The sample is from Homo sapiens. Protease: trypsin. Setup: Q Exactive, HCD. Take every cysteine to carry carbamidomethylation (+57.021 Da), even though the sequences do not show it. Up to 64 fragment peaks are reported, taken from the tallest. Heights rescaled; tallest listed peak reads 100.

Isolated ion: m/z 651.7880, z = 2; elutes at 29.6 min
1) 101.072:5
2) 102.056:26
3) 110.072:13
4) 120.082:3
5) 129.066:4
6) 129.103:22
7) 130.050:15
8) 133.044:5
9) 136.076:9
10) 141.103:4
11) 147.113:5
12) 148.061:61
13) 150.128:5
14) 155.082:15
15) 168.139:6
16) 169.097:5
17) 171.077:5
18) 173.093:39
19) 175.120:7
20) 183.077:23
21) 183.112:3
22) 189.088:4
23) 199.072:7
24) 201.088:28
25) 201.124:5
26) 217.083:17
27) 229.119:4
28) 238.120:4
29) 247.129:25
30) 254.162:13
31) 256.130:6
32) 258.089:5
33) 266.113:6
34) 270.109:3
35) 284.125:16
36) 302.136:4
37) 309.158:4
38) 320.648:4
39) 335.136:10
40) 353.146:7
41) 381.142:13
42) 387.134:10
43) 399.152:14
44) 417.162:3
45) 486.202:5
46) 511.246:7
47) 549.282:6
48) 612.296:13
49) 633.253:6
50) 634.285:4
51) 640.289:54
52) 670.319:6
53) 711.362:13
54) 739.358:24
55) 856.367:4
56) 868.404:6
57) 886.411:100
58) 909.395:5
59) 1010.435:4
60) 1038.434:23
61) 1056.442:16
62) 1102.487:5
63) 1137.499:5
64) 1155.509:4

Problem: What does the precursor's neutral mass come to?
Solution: 1301.561 Da = 2 × (m/z − 1.00728).

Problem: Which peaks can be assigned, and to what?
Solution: 886.41 y_7 | 148.06 y_1 | 640.29 int(PRPCE) | 173.09 a_2 | 201.09 b_2 | 102.06 a_1 | 247.13 y_2 | 739.36 int(PRPCEV) | 183.08 b_2-18 | 1038.43 b_9-18 | 217.08 int(TD) | 284.13 b_3-18 | 1056.44 b_9 | 130.05 y_1-18 | 399.15 b_4-18 | 254.16 int(PR) | 387.13 int(PCE) | 199.07 int(TD-18) | 511.25 int(PRPC) | 868.40 y_7-18 | 670.32 b_6 | 633.25 y_5 | 909.40 b_8-18 | 1102.49 y_9 | 133.04 C(cam) immonium | 258.09 int(PC) | 486.20 int(PCEV) | 1137.50 b_10-18 | 189.09 int(TD-28) | 1155.51 b_10 | 229.12 y_2-18 | 302.14 b_3 | 417.16 b_4

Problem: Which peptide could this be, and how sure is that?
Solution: EATDPRPCEVE
Estimated confidence: 99%

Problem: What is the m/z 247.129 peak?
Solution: The ion at m/z 247.129 is y_2, corresponding to the last 2 residues (VE), charge 1+.

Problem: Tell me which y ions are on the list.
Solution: y1, y2, y5, y7 and y9.

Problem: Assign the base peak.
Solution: You are looking at y_7 at m/z 886.411, which corresponds to the last 7 residues (PRPCEVE), charge 1+.

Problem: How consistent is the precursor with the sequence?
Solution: Taking 651.7852 as the calculated m/z, the error equals +4.3 ppm.